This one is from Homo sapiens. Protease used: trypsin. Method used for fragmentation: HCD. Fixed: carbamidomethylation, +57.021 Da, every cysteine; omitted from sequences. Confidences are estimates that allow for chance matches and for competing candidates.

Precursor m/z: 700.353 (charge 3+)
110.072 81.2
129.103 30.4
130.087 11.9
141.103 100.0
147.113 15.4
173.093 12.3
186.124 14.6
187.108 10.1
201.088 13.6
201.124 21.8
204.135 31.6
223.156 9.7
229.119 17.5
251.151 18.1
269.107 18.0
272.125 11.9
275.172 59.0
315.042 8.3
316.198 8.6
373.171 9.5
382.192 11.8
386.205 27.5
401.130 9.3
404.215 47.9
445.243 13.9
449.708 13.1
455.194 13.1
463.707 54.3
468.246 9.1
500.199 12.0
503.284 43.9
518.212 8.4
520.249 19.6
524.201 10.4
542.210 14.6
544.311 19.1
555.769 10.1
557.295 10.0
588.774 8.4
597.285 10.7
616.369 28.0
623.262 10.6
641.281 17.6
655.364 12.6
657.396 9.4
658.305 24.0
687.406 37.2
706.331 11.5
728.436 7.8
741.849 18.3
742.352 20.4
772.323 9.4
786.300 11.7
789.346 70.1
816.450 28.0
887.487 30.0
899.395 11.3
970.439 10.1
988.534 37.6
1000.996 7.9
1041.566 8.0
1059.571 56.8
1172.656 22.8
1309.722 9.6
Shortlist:
1. [Acetyl]-VSDDTVMHLATAEALVEAGK, 99%
PTMs: acetylation on the N-terminus; Formula: C89H147N23O33S; Calculated monoisotopic mass: 2098.0252 Da; Explained intensity: 61%; Species: Homo sapiens; Precursor neutral mass: 2098.037 Da
Ions assigned: imm. H at 110.072, y1-H2O at 129.103, y1-NH3 at 130.087, y1 at 147.113, int(AT) at 173.093, y2-H2O at 186.124, y2-NH3 at 187.108, int(AE) at 201.088, a2 at 201.124, y2 at 204.135, int(HL-CO) at 223.156, b2 at 229.119, int(HL) at 251.151, int(MH) at 269.107, int(AEA) at 272.125, y3 at 275.172, int(ATAE) at 373.171, int(MHL) at 382.192, y4-H2O at 386.205, y4 at 404.215, b8-H2O++ at 455.194, y5 at 503.284, b5-H2O at 542.210, y6 at 616.369, b6-H2O at 641.281, y13++ at 655.364, y7 at 687.406, b7-H2O at 772.323, y8 at 816.450, y9 at 887.487, y10 at 988.534, y11-H2O at 1041.566, y11 at 1059.571, y12 at 1172.656, y13 at 1309.722